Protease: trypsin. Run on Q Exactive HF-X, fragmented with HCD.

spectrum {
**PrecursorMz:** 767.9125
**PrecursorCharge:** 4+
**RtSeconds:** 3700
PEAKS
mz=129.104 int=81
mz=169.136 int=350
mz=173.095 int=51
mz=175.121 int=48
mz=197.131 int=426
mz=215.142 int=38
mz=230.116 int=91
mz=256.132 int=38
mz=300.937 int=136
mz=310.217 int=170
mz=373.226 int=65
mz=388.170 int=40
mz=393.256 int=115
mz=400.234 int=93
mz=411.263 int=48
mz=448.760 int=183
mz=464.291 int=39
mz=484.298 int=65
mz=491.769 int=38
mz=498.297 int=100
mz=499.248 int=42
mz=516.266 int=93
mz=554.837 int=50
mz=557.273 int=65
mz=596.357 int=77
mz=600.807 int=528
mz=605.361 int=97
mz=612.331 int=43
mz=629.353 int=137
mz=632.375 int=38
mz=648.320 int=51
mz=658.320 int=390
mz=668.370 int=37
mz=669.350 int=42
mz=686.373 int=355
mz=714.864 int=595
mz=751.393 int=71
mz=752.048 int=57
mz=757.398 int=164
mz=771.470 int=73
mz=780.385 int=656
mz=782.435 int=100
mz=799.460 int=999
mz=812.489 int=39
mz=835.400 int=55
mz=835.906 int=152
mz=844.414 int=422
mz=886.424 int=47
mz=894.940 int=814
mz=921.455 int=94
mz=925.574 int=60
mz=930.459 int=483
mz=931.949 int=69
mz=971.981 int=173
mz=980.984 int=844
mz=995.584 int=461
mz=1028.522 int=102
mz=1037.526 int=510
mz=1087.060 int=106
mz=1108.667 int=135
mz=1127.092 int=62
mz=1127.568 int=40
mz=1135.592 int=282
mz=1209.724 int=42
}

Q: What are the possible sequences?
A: KC[Carbamidomethyl]NLLGLPVITATQMLDSMQNNPRPTR
P(correct): 99%
Close rivals: none found

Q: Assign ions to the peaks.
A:
175.121  y1
373.226  y3
491.769  y8++
600.807  y10++
658.320  y11++
714.864  y12++
780.385  y13++
844.414  y14++
894.940  y15++
930.459  y16++
980.984  y17++
1037.526  y18++
1087.060  y19++
1135.592  y20++
757.398  y20+++
516.266  b4
629.353  b5
686.373  b6
799.460  b7
400.234  b7++
448.760  b8++
995.584  b9
498.297  b9++
1108.667  b10
554.837  b10++
1209.724  b11
605.361  b11++
835.906  y14-NH3++
886.424  y15-NH3++
921.455  y16-H2O++
971.981  y17-H2O++
1028.522  y18-H2O++
612.331  b5-NH3
668.370  b6-H2O
669.350  b6-NH3
782.435  b7-NH3
596.357  b11-H2O++
632.375  b12-NH3++
771.470  a7
169.136  int. PV-CO
173.095  int. TA
197.131  int. PV
215.142  int. IT
230.116  int. TQ
310.217  int. LPV
388.170  int. C[Carbamidomethyl]NL
411.263  int. PVIT

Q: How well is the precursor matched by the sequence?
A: The computed m/z is 767.9005; the error is therefore +15.6 ppm.

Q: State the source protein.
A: Pyruvate kinase (pyk, A0A1D2LXA8, Brochothrix thermosphacta), residues 267 to 293.

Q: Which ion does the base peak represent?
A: The annotation at m/z 799.460 is b7, which stands for the first 7 residues (KCNLLGL), charge 1+.

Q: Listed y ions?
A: y1, y3, y8, y10, y11, y12, y13, y14, y15, y16, y17, y18, y19 and y20.